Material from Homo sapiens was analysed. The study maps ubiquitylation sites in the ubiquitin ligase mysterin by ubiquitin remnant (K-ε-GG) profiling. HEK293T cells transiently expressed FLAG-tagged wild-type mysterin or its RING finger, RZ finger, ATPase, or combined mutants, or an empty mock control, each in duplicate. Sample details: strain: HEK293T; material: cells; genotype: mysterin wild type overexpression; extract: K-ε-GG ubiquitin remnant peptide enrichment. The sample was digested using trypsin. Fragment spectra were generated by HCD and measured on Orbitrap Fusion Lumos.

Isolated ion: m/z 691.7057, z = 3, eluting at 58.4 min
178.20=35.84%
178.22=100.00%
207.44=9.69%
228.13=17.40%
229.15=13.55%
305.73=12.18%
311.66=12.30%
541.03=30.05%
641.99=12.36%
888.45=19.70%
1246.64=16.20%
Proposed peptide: GVAIGQTSLTASVTNK(gg)AGQR
ID confidence: 60%
Lower-ranked matches: something unlisted - 40%
Measured neutral mass: 2072.095 Da
Interpreted peaks:
ion	m/z
b3+	228.13
y7+	888.45
y11+	1246.64